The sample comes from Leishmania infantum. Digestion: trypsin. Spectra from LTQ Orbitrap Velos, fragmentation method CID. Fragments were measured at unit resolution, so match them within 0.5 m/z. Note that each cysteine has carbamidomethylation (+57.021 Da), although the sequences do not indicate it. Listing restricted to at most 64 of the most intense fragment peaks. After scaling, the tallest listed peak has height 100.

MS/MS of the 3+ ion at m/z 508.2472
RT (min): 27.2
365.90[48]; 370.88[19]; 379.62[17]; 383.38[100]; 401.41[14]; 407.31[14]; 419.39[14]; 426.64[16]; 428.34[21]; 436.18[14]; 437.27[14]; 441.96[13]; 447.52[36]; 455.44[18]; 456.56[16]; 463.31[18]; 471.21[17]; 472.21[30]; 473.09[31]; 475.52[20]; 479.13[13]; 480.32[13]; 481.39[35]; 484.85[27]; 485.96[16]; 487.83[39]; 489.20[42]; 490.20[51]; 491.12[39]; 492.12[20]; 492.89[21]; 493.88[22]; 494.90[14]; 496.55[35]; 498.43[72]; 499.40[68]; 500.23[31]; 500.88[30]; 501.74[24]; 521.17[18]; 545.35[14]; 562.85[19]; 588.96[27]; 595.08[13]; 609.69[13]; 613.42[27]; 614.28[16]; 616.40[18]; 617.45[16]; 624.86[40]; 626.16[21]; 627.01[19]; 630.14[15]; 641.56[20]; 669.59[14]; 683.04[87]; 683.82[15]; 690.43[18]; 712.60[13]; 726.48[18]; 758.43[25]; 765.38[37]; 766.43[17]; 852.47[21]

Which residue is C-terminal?
The residue is arginine (R).

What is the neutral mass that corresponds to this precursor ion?
The calculation (m/z − 1.00728) × 3 returns 1521.720 Da.

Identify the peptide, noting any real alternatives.
ASIVHSYPFCWR
Chance of being right: 99%

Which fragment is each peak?
y3 at 521.17, y5 at 765.38, y5²⁺ at 383.38, y10²⁺ at 683.04, y11²⁺ at 726.48, b7 at 758.43, b8²⁺ at 428.34, y5 isotope at 766.43

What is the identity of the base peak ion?
m/z 383.38 = y5²⁺; the last 5 residues (PFCWR), charge 2+.

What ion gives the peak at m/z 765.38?
Ion y5 is the peak at m/z 765.38: the last 5 residues (PFCWR), charge 1+.

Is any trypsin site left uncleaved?
No missed sites.